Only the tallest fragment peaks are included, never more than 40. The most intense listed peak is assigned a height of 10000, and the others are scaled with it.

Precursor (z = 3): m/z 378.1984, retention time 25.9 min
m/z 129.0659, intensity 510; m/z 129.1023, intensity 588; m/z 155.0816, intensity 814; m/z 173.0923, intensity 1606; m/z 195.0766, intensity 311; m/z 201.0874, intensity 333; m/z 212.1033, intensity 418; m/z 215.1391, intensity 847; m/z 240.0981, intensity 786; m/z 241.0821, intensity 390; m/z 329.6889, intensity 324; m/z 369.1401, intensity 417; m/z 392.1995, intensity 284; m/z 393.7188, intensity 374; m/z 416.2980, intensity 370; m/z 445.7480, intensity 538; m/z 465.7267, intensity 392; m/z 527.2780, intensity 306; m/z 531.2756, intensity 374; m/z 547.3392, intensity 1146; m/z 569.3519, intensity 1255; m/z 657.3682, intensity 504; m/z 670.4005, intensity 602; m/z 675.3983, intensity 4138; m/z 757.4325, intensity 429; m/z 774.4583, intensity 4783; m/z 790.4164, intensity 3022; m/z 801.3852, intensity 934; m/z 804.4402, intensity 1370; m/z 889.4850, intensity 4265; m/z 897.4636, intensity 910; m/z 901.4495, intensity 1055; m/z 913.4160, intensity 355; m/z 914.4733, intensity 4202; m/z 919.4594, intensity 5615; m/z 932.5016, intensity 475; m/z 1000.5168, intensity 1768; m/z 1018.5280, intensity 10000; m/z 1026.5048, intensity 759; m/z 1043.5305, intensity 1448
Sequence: AEQEQMRKI, 0.99
Matched intensity: 20%
Bond coverage: 6 of 8
Species: Homo sapiens
Measured neutral mass: 1131.573 Da
Assignments: a2 173.0923, b2 201.0874, y5-NH3^2 329.6889, y6-H2O^2 393.7188, y3 416.2980, y8^2 531.2756, y4 547.3392, y5 675.3983, y6 804.4402, y7 932.5016, y8-H2O 1043.5305

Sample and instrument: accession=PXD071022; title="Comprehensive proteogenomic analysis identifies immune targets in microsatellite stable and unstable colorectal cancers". Source species: Homo sapiens. Conditions of this sample: material: primary tumor tissue (large intestine); clinical group: mucinous adenocarcinoma; extract: HLA class I peptides (W6/32 immunoprecipitation). Data were acquired on peptides that had not been treated with a protease. The peptides were measured on Orbitrap Ascend.